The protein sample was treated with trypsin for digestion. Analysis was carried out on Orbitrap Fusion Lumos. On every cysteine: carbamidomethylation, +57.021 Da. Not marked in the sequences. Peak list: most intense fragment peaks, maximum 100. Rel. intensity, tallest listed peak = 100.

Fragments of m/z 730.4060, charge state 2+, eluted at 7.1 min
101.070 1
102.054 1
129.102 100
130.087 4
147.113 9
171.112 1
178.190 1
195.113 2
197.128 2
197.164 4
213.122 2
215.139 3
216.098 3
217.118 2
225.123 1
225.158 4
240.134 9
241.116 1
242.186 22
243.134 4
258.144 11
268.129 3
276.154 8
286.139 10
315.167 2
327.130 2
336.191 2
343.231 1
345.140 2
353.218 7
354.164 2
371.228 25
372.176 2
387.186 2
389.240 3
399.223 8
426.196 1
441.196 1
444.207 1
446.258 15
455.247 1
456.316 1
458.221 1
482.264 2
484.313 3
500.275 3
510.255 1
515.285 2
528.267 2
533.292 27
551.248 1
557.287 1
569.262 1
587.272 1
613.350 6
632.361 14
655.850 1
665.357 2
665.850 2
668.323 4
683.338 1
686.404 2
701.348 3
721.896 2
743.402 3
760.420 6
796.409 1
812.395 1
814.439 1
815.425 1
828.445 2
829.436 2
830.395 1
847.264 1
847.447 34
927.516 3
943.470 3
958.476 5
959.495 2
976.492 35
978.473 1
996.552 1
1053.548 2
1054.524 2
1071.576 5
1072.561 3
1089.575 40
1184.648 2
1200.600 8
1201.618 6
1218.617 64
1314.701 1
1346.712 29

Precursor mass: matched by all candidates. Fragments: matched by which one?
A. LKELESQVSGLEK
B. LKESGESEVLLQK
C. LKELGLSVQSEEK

LKELESQVSGLEK, choice A. How many b and y ions match? 20 for A, 8 for B and 10 for C.

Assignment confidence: 99%
Ions assigned:
ion	m/z
Q immonium	101.070
E immonium	102.054
y1-H2O	129.102
y1-NH3	130.087
y1	147.113
int(GL)	171.112
int(EL-CO)	215.139
int(SQ)	216.098
int(EL-H2O)	225.123
b2-NH3	225.158
b2	242.186
int(EL)	243.134
y2-H2O	258.144
y2	276.154
int(SQV)	315.167
int(ESQ-H2O)	327.130
a3	343.231
int(ESQ)	345.140
b3-H2O	353.218
int(ELE-H2O)	354.164
b3	371.228
int(ELE)	372.176
int(SGLE)	387.186
y3	389.240
int(ESQV)	444.207
y4	446.258
a4	456.316
int(LESQ)	458.221
b4	484.313
y5-H2O	515.285
y5	533.292
b5	613.350
y6	632.361
p-NH3++	721.896
y7	760.420
b7	828.445
y8-H2O	829.436
y8	847.447
b8	927.516
y9-H2O	958.476
y9	976.492
b10-H2O	1053.548
b10	1071.576
y10-NH3	1072.561
y10	1089.575
b11	1184.648
y11-H2O	1200.600
y11	1218.617
y12	1346.712